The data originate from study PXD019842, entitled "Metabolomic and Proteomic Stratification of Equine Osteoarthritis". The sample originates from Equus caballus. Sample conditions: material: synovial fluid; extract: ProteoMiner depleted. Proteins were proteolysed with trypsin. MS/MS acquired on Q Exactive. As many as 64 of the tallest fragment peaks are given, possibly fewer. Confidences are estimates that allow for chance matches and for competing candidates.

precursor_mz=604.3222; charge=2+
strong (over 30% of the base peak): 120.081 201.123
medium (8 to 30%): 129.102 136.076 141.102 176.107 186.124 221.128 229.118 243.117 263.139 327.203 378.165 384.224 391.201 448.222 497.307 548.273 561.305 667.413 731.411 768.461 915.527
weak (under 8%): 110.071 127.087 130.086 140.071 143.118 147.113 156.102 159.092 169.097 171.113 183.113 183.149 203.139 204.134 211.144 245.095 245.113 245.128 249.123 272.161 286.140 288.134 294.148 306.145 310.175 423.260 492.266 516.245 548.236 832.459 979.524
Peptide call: DIFTGLIGPM[Oxidation]K (confidence 99%)
PTMs: oxidation on M10
Molecular formula: C55H90N12O16S
Calculated mass: 1206.6318 Da
Mass error: -1.7 ppm
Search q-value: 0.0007
Source protein: Ceruloplasmin (CP, F6PQ46)
Protein positions: 547-557
Observed mass: 1206.630 Da
Residues the ladder does not order: D1-I2, G5-L6
Peak labels: 120.081 F immonium, 129.102 y1-H2O, 130.086 y1-NH3, 143.118 GL-CO internal, 147.113 y1, 171.113 GL internal, 201.123 a2, 221.128 FT-CO internal, 229.118 b2, 245.095 PM[Oxidation] internal, 249.123 FT internal, 272.161 TGL internal, 288.134 FTG-H2O internal, 294.148 y2, 306.145 FTG internal, 327.203 y3-CH4SO, 384.224 y4-CH4SO, 391.201 y3, 448.222 y4, 497.307 y5-CH4SO, 516.245 b5-H2O, 561.305 y5, 667.413 y7-CH4SO, 731.411 y7, 768.461 y8-CH4SO, 832.459 y8, 915.527 y9-CH4SO, 979.524 y9